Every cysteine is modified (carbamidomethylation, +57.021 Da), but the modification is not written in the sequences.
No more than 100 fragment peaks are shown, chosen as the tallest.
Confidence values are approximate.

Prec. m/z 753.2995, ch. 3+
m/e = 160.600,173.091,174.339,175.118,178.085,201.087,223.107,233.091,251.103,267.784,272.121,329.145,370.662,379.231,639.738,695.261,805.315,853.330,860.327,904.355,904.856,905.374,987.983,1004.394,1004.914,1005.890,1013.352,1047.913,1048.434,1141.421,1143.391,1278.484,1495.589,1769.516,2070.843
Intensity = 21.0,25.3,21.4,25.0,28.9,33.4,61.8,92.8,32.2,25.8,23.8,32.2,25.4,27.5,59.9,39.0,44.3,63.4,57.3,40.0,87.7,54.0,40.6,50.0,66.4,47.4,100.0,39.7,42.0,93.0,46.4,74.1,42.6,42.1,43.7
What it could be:
1. YSAEAQAMQHQCTCCQER (strong)
Modified residues: only the fixed ones | Molecular formula: C87H136N30O33S4 | Calculated monoisotopic mass: 2256.8769 Da | Share of listed intensity explained: 57% | Bonds covered: 8 of 17 | Protein: Mucin-5B (MUC5B, Q9HC84) | Position in protein: 5691-5708 | Organism: Homo sapiens | Precursor neutral mass: 2256.877 Da | Stretches of unproven order: A3-E4, A5-Q9, T13-E17
Explained peaks: {"175.12": "y1+", "853.33": "y6+", "1013.35": "y7+", "1141.42": "y8+", "1278.48": "y9+", "639.74": "y9++", "904.36": "y14++", "1004.39": "y16++", "1047.91": "y17++", "251.10": "b2+", "695.26": "y10-NH3++", "860.33": "y13-NH3++", "233.09": "b2-H2O+", "223.11": "a2+", "173.09": "internal-AE-CO", "201.09": "internal-AE", "272.12": "internal-AEA", "329.15": "internal-EAQ"}

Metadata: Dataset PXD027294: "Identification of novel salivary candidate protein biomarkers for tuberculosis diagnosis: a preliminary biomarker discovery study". Source organism: Homo sapiens. Sample details: material: saliva. Protease for the digest: trypsin. Fragmentation: HCD; instrument: Q Exactive.